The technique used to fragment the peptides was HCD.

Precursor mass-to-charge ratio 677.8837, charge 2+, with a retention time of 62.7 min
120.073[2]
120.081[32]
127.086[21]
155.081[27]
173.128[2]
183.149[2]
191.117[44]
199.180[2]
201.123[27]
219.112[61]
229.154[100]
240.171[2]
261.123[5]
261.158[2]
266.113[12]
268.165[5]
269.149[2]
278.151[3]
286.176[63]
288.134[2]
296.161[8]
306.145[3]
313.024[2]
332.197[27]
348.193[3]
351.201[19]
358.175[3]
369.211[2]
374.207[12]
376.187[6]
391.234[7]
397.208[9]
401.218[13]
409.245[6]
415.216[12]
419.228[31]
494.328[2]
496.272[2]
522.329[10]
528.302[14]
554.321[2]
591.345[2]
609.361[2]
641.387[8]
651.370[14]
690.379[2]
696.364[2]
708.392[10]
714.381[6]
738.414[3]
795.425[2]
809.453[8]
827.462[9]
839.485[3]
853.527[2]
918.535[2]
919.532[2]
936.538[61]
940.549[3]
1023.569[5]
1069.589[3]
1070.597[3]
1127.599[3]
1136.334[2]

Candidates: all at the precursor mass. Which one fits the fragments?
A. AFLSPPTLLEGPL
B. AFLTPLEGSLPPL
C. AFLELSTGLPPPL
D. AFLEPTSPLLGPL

AFLSPPTLLEGPL (A). Matches (b and y ions) = 15 for A, 4 for B, 4 for C and 6 for D.

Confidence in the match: 99%
Peak annotations: y2 = 229.154 | y3 = 286.176 | y4 = 415.216 | y5 = 528.302 | y6 = 641.387 | y8 = 839.485 | y9 = 936.538 | y10 = 1023.569 | b2 = 219.112 | b3 = 332.197 | b4 = 419.228 | b7 = 714.381 | b8 = 827.462 | b9 = 940.549 | b10 = 1069.589 | y3-H2O = 268.165 | y4-H2O = 397.208 | y9-H2O = 918.535 | b4-H2O = 401.218 | b7-H2O = 696.364 | b8-H2O = 809.453 | a2 = 191.117 | a4 = 391.234 | int GP-CO = 127.086 | int GP = 155.081 | int LS-CO = 173.128 | int LS = 201.123 | int FL = 261.158 | int PPT-H2O = 278.151 | int PPT = 296.161 | int FLS = 348.193 | int PPTL = 409.245 | int PPTLL = 522.329 | int PTLLE = 554.321 | int PPTLLE = 651.370 | immonium F = 120.081 | y9-H2O iso1 = 919.532 | b10 iso1 = 1070.597